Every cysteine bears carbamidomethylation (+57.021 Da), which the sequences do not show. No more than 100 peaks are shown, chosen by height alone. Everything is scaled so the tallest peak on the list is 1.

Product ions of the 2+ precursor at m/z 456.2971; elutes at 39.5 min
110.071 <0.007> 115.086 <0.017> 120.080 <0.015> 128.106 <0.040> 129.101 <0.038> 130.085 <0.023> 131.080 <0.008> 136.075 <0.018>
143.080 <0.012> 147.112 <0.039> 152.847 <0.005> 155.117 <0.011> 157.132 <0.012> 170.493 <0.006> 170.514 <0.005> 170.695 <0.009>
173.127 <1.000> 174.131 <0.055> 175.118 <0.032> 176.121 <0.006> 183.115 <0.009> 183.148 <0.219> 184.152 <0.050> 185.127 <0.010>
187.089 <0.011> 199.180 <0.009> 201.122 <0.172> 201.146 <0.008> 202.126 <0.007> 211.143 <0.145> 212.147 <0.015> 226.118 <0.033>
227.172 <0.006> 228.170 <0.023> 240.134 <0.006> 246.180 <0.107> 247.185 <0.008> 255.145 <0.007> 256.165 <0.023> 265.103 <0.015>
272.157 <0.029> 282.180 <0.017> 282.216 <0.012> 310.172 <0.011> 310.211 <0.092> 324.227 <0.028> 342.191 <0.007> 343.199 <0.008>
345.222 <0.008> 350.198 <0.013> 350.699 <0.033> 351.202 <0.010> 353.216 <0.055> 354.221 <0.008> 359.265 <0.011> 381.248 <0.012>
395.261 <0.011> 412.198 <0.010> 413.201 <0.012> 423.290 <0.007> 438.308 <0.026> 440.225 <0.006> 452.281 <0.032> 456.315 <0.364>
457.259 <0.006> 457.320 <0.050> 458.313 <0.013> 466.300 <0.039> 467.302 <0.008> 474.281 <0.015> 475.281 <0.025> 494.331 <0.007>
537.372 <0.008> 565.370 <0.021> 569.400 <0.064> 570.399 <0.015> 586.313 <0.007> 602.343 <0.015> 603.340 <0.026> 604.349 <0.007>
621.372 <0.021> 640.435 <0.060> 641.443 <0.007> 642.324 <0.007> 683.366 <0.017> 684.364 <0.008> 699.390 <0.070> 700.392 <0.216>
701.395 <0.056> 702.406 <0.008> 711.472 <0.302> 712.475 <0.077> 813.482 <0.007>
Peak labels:
* 147.112 = y1 +K
* 246.180 = y2 +V
* 359.265 = y3 +I
* 569.400 = y5 +LP
* 640.435 = y6 +A
* 711.472 = y7 +A
* 201.122 = b2 +SI
* 272.157 = b3 +A
* 343.199 = b4 +A
* 129.101 = y1-H2O
* 130.085 = y1-NH3
* 228.170 = y2-H2O
* 438.308 = y4-H2O
* 173.127 = a2
* 115.086 = int. AA-CO
* 143.080 = int. AA
* 157.132 = int. IA-CO
* 183.148 = int. LP-CO
* 185.127 = int. IA
* 211.143 = int. LP
* 256.165 = int. IAA
* 282.180 = int. ALP
* 310.211 = int. PIV
* 324.227 = int. LPI
* 353.216 = int. AALP
* 395.261 = int. ALPI
* 174.131 = a2 iso1
* 184.152 = int. LP-CO iso1
* 202.126 = b2 iso1
* 212.147 = int. LP iso1
* 247.185 = y2 iso1
* 354.221 = int. AALP iso1
* 570.399 = y5 iso1
* 641.443 = y6 iso1
* 712.475 = y7 iso1
First choice: SIAALPIVK (0.99)
Molecular formula: C43H78N10O11 | Mass error: -6.0 ppm | Backbone bonds with an ion: 6 of 8 | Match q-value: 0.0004 | Measured neutral mass: 910.580 Da | Residues whose order the peaks leave open: S1-I2, L5-P6

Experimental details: Enzyme used for proteolysis: trypsin. The fragmentation method was HCD, and the measurements were made on Orbitrap Exploris 480.